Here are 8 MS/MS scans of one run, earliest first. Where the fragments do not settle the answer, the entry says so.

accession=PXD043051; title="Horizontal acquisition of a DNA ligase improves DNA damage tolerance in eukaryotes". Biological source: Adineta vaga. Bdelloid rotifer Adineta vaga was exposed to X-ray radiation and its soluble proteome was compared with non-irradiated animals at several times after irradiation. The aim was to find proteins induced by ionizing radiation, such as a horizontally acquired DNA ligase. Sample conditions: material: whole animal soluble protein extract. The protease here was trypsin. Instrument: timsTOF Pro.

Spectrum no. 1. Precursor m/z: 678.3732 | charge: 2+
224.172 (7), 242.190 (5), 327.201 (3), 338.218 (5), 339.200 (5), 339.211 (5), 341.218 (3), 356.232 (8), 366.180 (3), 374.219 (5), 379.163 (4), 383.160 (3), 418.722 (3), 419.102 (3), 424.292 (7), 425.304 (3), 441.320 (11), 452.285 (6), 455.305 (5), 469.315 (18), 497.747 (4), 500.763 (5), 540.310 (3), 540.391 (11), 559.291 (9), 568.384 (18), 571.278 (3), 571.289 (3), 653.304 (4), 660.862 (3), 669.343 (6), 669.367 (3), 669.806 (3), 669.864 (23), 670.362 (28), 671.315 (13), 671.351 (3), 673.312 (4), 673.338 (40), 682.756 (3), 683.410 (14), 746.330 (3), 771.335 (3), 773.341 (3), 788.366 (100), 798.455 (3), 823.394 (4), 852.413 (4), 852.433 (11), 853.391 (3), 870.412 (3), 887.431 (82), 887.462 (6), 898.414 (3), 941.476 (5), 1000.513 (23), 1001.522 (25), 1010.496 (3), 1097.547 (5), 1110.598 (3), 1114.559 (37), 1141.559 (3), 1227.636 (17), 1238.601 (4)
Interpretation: KINIVDSPN(+0.98)QAR, 40%; else KINIVSDPN(+0.98)QAR, 30%; else none of these, 30%
Two adjacent residues could be the other way round.
Measured neutral mass: 1354.732 Da
Annotation, taking the likeliest candidate:
224.172 7 b2-H2O
242.190 5 b2
327.201 3 ?
338.218 5 b3-H2O
339.200 5 b3-NH3
339.211 5 ?
341.218 3 ?
356.232 8 b3
366.180 3 ?
374.219 5 y3
379.163 4 ?
383.160 3 ?
418.722 3 ?
419.102 3 ?
424.292 7 ?
425.304 3 ?
441.320 11 a4
452.285 6 b4-NH3
455.305 5 ?
469.315 18 b4
497.747 4 ?
500.763 5 y9²⁺
540.310 3 ?
540.391 11 a5
559.291 9 ?
568.384 18 b5
571.278 3 ?
571.289 3 ?
653.304 4 ?
660.862 3 ?
669.343 6 ?
669.367 3 p-H2O²⁺
669.806 3 ?
669.864 23 p-NH3²⁺
670.362 28 p-NH3²⁺ iso1
671.315 13 ?
671.351 3 ?
673.312 4 ?
673.338 40 y6
682.756 3 ?
683.410 14 b6
746.330 3 ?
771.335 3 y7-NH3
773.341 3 ?
788.366 100 y7
798.455 3 ?
823.394 4 ?
852.413 4 ?
852.433 11 ?
853.391 3 ?
870.412 3 y8-NH3
887.431 82 y8
887.462 6 ?
898.414 3 ?
941.476 5 ?
1000.513 23 y9
1001.522 25 y9 iso1
1010.496 3 ?
1097.547 5 y10-NH3
1110.598 3 b10
1114.559 37 y10
1141.559 3 ?
1227.636 17 y11
1238.601 4 ?

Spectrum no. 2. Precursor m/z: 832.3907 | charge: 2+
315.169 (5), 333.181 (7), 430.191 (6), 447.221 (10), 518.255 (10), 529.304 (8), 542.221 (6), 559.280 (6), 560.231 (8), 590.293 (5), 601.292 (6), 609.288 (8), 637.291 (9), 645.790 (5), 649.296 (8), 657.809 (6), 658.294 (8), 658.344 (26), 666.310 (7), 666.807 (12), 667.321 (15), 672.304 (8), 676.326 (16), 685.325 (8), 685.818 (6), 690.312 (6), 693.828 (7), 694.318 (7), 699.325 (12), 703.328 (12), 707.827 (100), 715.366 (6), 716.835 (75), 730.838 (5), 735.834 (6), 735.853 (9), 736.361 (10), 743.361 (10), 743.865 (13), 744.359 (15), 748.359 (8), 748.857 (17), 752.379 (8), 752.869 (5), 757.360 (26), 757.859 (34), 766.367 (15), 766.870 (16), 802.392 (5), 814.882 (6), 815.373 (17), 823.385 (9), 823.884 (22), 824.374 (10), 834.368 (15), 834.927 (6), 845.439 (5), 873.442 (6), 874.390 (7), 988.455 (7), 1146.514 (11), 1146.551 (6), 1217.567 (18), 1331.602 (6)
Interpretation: VKETAADSADSAANTVN, 99%
Matched intensity: 55%
Measured neutral mass: 1662.767 Da
Order not shown by the fragments: V1-A5, A6-D7, S11-A12
Annotation:
315.169 5 y3-H2O
333.181 7 y3
430.191 6 y4-NH3
447.221 10 y4
518.255 10 y5
529.304 8 b5
542.221 6 ?
559.280 6 ?
560.231 8 ?
590.293 5 ?
601.292 6 ?
609.288 8 b13²⁺
637.291 9 ?
645.790 5 ?
649.296 8 ?
657.809 6 ?
658.294 8 ?
658.344 26 ?
666.310 7 b14²⁺
666.807 12 ?
667.321 15 ?
672.304 8 ?
676.326 16 y7
685.325 8 ?
685.818 6 ?
690.312 6 ?
693.828 7 ?
694.318 7 ?
699.325 12 ?
703.328 12 ?
707.827 100 b15-H2O²⁺
715.366 6 b7
716.835 75 b15²⁺
730.838 5 ?
735.834 6 ?
735.853 9 ?
736.361 10 ?
743.361 10 ?
743.865 13 ?
744.359 15 ?
748.359 8 ?
748.857 17 ?
752.379 8 ?
752.869 5 ?
757.360 26 b16-H2O²⁺
757.859 34 b16-NH3²⁺
766.367 15 b16²⁺
766.870 16 b16²⁺ iso1
802.392 5 b8
814.882 6 ?
815.373 17 ?
823.385 9 p-H2O²⁺
823.884 22 p-NH3²⁺
824.374 10 ?
834.368 15 ?
834.927 6 ?
845.439 5 a9
873.442 6 b9
874.390 7 ?
988.455 7 b10
1146.514 11 b12
1146.551 6 ?
1217.567 18 b13
1331.602 6 b14

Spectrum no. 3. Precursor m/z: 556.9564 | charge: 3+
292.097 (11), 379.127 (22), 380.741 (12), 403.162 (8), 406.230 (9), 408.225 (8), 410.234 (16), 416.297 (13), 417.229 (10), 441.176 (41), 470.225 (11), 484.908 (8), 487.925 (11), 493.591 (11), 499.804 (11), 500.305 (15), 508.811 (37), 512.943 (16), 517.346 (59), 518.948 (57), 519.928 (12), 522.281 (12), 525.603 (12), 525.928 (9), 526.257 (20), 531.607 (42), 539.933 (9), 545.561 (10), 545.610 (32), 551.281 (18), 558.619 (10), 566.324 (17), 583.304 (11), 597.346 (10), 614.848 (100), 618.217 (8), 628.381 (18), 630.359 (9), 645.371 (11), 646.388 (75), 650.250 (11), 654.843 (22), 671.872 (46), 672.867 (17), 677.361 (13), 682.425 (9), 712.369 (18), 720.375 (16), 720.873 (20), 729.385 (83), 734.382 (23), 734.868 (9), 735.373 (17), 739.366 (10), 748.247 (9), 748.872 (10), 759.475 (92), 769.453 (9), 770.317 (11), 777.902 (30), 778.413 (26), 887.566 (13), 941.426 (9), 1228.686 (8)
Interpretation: no reliable match
Measured neutral mass: 1667.847 Da

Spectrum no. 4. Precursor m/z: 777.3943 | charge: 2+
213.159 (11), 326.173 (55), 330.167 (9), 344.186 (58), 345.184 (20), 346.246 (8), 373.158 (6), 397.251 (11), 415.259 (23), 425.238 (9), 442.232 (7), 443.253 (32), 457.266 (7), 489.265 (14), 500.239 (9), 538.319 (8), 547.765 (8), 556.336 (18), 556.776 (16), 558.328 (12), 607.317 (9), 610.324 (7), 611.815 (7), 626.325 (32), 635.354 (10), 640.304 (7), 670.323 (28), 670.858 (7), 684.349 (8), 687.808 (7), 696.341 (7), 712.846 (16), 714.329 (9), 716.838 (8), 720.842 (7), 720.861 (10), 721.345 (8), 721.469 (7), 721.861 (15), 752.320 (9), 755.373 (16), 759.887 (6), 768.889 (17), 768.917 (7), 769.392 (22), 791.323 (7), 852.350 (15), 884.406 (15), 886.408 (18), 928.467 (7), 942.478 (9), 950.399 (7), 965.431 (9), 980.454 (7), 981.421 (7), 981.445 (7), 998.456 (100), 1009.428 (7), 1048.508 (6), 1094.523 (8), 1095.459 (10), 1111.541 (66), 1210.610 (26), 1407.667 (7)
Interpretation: LTDIINQ(+0.98)EHENVK, 98%
Matched intensity: 49%
Measured neutral mass: 1552.774 Da
Order not shown by the fragments: E10-V12
Annotation:
213.159 11 ?
326.173 55 ?
330.167 9 b3
344.186 58 ?
345.184 20 ?
346.246 8 ?
373.158 6 ?
397.251 11 ?
415.259 23 a4
425.238 9 b4-H2O
442.232 7 ?
443.253 32 b4
457.266 7 ?
489.265 14 y4
500.239 9 ?
538.319 8 b5-H2O
547.765 8 y9-NH3²⁺
556.336 18 b5
556.776 16 ?
558.328 12 ?
607.317 9 ?
610.324 7 ?
611.815 7 ?
626.325 32 y5
635.354 10 ?
640.304 7 ?
670.323 28 y11²⁺
670.858 7 ?
684.349 8 ?
687.808 7 ?
696.341 7 ?
712.846 16 ?
714.329 9 ?
716.838 8 ?
720.842 7 ?
720.861 10 y12²⁺
721.345 8 ?
721.469 7 ?
721.861 15 ?
752.320 9 ?
755.373 16 y6
759.887 6 ?
768.889 17 p-NH3²⁺
768.917 7 ?
769.392 22 p-NH3²⁺ iso1
791.323 7 ?
852.350 15 ?
884.406 15 y7
886.408 18 ?
928.467 7 b8
942.478 9 ?
950.399 7 ?
965.431 9 ?
980.454 7 y8-H2O
981.421 7 y8-NH3
981.445 7 ?
998.456 100 y8
1009.428 7 ?
1048.508 6 b9-NH3
1094.523 8 y9-NH3
1095.459 10 ?
1111.541 66 y9
1210.610 26 ?
1407.667 7 b12

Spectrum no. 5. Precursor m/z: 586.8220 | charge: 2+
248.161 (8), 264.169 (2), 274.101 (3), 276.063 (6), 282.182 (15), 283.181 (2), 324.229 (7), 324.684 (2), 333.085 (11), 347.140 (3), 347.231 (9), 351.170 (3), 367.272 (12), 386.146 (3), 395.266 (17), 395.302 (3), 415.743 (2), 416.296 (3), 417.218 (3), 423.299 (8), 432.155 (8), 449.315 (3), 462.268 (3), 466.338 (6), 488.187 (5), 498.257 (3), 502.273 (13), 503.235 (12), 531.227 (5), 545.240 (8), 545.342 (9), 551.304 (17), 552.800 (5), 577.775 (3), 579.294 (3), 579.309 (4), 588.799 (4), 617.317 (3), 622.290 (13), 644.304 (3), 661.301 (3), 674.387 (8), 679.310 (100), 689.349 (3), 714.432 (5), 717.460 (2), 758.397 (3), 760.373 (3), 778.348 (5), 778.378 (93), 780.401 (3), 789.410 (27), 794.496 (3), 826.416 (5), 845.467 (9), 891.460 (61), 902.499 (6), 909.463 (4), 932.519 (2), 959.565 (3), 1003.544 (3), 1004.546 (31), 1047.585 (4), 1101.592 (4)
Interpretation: APLIVGC(+57.02)DVTK, 75%; else none of these, 25%
Measured neutral mass: 1171.629 Da
Annotation:
248.161 8 y2
264.169 2 b3-H2O
274.101 3 ?
276.063 6 ?
282.182 15 b3
283.181 2 ?
324.229 7 int(PLI)
324.684 2 ?
333.085 11 int(GC(+57.02)D)
347.140 3 ?
347.231 9 y3
351.170 3 ?
367.272 12 a4
386.146 3 ?
395.266 17 b4
395.302 3 ?
415.743 2 ?
416.296 3 ?
417.218 3 ?
423.299 8 int(PLIV)
432.155 8 int(VGC(+57.02)D)
449.315 3 ?
462.268 3 ?
466.338 6 ?
488.187 5 ?
498.257 3 ?
502.273 13 ?
503.235 12 ?
531.227 5 ?
545.240 8 ?
545.342 9 ?
551.304 17 y10²⁺
552.800 5 ?
577.775 3 ?
579.294 3 ?
579.309 4 ?
588.799 4 ?
617.317 3 ?
622.290 13 y5
644.304 3 ?
661.301 3 y6-H2O
674.387 8 ?
679.310 100 y6
689.349 3 ?
714.432 5 ?
717.460 2 ?
758.397 3 ?
760.373 3 y7-H2O
778.348 5 ?
778.378 93 y7
780.401 3 ?
789.410 27 ?
794.496 3 ?
826.416 5 b8
845.467 9 ?
891.460 61 y8
902.499 6 ?
909.463 4 ?
932.519 2 ?
959.565 3 ?
1003.544 3 ?
1004.546 31 y9
1047.585 4 ?
1101.592 4 y10

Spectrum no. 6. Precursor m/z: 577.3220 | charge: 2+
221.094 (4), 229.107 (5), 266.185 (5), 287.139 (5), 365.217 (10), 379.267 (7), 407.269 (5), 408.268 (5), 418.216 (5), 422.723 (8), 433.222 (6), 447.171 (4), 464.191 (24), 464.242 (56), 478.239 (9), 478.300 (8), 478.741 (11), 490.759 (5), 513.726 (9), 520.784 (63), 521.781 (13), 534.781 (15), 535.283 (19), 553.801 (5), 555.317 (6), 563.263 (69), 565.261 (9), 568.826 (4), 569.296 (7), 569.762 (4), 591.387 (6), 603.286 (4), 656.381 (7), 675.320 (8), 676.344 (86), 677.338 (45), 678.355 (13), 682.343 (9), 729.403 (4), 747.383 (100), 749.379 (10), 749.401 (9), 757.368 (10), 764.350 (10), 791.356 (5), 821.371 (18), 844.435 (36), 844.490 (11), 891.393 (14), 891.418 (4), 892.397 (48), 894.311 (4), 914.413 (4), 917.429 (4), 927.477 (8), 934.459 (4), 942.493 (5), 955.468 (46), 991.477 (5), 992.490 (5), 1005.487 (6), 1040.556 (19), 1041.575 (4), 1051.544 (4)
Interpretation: LIT(-18.01)PAIVC(+57.02)ER, 90%
Matched intensity: 52%
Measured neutral mass: 1152.629 Da
Order not shown by the fragments: C8-R10
Annotation:
221.094 4 ?
229.107 5 ?
266.185 5 ?
287.139 5 y2-NH3
365.217 10 int(IT(-18.01)PA)
379.267 7 ?
407.269 5 b4
408.268 5 ?
418.216 5 ?
422.723 8 y7²⁺
433.222 6 ?
447.171 4 y3-NH3
464.191 24 y3
464.242 56 y8²⁺
478.239 9 ?
478.300 8 b5
478.741 11 ?
490.759 5 ?
513.726 9 ?
520.784 63 y9²⁺
521.781 13 ?
534.781 15 ?
535.283 19 ?
553.801 5 ?
555.317 6 ?
563.263 69 y4
565.261 9 ?
568.826 4 ?
569.296 7 ?
569.762 4 ?
591.387 6 b6
603.286 4 ?
656.381 7 ?
675.320 8 ?
676.344 86 y5
677.338 45 ?
678.355 13 ?
682.343 9 ?
729.403 4 ?
747.383 100 y6
749.379 10 ?
749.401 9 ?
757.368 10 ?
764.350 10 ?
791.356 5 ?
821.371 18 ?
844.435 36 y7
844.490 11 ?
891.393 14 ?
891.418 4 ?
892.397 48 ?
894.311 4 ?
914.413 4 ?
917.429 4 ?
927.477 8 y8
934.459 4 ?
942.493 5 ?
955.468 46 ?
991.477 5 ?
992.490 5 ?
1005.487 6 ?
1040.556 19 y9
1041.575 4 ?
1051.544 4 ?

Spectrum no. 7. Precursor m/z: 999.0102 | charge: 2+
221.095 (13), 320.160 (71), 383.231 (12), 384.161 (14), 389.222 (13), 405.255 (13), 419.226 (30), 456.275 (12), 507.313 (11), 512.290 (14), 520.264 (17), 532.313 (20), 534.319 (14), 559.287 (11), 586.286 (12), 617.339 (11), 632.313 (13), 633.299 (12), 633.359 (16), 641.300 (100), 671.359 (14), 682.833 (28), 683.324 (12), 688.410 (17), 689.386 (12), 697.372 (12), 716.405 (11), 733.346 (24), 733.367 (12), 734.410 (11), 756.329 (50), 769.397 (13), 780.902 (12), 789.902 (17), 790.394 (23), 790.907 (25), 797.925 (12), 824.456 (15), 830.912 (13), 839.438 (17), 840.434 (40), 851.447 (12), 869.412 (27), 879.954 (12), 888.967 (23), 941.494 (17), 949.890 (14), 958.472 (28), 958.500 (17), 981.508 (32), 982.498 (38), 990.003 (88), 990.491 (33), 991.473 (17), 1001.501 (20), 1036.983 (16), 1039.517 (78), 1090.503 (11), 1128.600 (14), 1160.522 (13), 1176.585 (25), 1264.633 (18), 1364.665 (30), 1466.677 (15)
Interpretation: GYVVLTTSHGILDHEEAR, 99%
Matched intensity: 60%
Measured neutral mass: 1996.006 Da
Order not shown by the fragments: G1-Y2, H14-R18
Annotation:
221.095 13 b2
320.160 71 b3
383.231 12 ?
384.161 14 ?
389.222 13 ?
405.255 13 ?
419.226 30 b4
456.275 12 ?
507.313 11 ?
512.290 14 ?
520.264 17 y9²⁺
532.313 20 b5
534.319 14 ?
559.287 11 ?
586.286 12 ?
617.339 11 ?
632.313 13 y11²⁺
633.299 12 ?
633.359 16 b6
641.300 100 y5
671.359 14 ?
682.833 28 y12²⁺
683.324 12 ?
688.410 17 ?
689.386 12 ?
697.372 12 ?
716.405 11 b7-H2O
733.346 24 y13²⁺
733.367 12 ?
734.410 11 b7
756.329 50 y6
769.397 13 ?
780.902 12 y14-H2O²⁺
789.902 17 y14²⁺
790.394 23 ?
790.907 25 ?
797.925 12 ?
824.456 15 ?
830.912 13 y15-NH3²⁺
839.438 17 y15²⁺
840.434 40 ?
851.447 12 ?
869.412 27 y7
879.954 12 y16-H2O²⁺
888.967 23 y16²⁺
941.494 17 ?
949.890 14 ?
958.472 28 ?
958.500 17 b9
981.508 32 ?
982.498 38 y8
990.003 88 p-H2O²⁺
990.491 33 p-NH3²⁺
991.473 17 ?
1001.501 20 ?
1036.983 16 ?
1039.517 78 y9
1090.503 11 ?
1128.600 14 b11
1160.522 13 ?
1176.585 25 y10
1264.633 18 ?
1364.665 30 y12
1466.677 15 ?

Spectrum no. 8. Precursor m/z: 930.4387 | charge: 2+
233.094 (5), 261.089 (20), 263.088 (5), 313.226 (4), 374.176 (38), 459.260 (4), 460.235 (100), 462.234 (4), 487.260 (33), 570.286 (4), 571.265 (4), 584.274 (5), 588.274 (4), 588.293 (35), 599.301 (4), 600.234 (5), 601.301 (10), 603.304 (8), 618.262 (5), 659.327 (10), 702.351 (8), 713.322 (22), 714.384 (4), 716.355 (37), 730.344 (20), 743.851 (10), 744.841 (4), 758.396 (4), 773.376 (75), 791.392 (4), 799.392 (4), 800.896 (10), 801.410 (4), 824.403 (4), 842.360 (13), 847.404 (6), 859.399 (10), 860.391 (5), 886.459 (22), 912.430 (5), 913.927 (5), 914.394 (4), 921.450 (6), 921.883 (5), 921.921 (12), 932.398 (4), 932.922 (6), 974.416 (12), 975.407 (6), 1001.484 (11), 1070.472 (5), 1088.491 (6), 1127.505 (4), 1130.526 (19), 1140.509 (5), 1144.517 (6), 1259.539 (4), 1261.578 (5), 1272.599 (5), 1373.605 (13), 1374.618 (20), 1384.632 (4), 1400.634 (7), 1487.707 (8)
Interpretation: no reliable match
Measured neutral mass: 1858.863 Da